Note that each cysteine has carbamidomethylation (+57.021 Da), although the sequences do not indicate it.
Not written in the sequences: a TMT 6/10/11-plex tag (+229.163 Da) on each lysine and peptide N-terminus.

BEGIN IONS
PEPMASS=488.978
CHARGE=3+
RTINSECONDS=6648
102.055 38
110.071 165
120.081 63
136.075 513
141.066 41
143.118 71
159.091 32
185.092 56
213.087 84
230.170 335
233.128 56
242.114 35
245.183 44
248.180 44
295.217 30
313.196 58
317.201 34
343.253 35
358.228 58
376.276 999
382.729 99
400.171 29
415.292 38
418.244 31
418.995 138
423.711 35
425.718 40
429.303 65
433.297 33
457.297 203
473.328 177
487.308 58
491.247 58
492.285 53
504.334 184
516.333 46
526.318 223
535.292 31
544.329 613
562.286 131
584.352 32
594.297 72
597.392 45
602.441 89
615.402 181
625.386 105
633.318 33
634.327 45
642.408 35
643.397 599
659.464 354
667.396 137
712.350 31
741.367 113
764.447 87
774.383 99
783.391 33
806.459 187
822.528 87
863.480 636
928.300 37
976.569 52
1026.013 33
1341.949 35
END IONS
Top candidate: AGVSVYGIIK, probability 0.99
Mods: only the fixed ones | Formula: C63[13C]8H119N13[15N]2O17 | Intensity explained: 65% | Cleavages seen: 8 of 9 | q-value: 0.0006 | Protein's organism: Felis catus | Neutral mass: 1463.912 Da | Residues whose order the peaks leave open: A1-G2
Peak identities:
  376.276 y1
  863.480 b7
  544.329 b4
  643.397 b5
  136.075 Y immonium
  659.464 y4
  230.170 intact tag
  526.318 b4-18
  457.297 b3
  806.459 b6
  615.402 a5
  625.386 b5-18
  602.441 y3
  822.528 y5
  429.303 a3
  358.228 b2
  976.569 b8
  516.333 a4
  245.183 y2(2+)

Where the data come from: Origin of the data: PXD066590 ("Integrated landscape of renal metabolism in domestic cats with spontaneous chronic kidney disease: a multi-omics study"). Source species: Felis catus. Conditions of this sample: material: kidney medulla. The digesting enzyme was trypsin. These spectra were measured on Orbitrap Fusion Lumos.